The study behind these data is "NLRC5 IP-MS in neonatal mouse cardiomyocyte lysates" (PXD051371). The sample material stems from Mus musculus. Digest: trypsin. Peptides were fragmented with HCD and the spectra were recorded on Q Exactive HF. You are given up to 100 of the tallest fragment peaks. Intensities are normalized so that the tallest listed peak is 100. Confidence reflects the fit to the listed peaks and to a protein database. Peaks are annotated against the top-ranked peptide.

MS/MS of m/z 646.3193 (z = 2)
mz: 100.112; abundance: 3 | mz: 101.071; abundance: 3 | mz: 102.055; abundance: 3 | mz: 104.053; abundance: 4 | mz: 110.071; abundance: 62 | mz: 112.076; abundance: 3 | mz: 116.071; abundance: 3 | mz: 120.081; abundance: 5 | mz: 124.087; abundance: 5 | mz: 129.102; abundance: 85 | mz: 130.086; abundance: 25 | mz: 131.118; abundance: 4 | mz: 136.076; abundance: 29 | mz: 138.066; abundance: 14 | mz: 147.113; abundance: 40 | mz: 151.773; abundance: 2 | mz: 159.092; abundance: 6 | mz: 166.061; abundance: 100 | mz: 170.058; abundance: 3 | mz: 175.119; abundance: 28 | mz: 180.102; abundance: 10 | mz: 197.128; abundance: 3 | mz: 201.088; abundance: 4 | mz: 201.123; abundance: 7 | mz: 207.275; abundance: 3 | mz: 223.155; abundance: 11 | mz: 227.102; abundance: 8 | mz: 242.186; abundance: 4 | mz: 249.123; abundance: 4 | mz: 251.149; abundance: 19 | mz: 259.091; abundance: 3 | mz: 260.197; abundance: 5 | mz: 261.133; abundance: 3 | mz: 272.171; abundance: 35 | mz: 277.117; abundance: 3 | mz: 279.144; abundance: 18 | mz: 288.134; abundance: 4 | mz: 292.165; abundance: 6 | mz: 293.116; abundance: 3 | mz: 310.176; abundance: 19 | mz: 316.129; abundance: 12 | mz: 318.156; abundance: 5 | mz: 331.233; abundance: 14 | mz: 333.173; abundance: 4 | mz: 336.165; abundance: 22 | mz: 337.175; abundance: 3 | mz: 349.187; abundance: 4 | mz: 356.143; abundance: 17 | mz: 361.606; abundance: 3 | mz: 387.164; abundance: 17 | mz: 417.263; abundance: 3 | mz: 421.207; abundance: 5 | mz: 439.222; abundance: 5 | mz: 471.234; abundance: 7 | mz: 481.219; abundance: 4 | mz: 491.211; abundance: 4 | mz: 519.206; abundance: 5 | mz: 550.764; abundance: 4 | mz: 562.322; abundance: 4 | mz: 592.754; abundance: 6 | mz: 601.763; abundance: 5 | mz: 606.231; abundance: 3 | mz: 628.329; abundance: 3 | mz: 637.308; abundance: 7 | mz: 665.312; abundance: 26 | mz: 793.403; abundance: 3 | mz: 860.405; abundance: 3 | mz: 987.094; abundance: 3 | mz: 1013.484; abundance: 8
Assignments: 102.055 Imm-E; 110.071 Imm-H; 129.102 y_1-H2O; 130.086 y_1-NH3; 136.076 Imm-Y; 138.066 a_1; 147.113 y_1; 166.061 b_1; 227.102 internal PE; 251.149 a_2; 259.091 internal EE; 261.133 b_2-H2O; 279.144 b_2; 292.165 y_2-H2O; 310.176 y_2; 318.156 b_3-H2O; 336.165 b_3; 349.187 internal GYK; 356.143 internal PEE; 421.207 y_3-H2O; 439.222 y_3; 481.219 b_4-H2O; 519.206 internal PEEY; 637.308 parent-H2O^2; 665.312 y_5; 793.403 y_6; 1013.484 y_8
ID: [Formyl]-HLGYKPEEYK, probability 0.90
Molecular formula: C60H86N14O18
Error: -0.3 ppm
Bonds covered: 8 of 9
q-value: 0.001
Protein: Unconventional myosin-Ic (Myo1c, Q9WTI7)
Observed mass: 1290.624 Da
Stretches of unproven order: P6-E7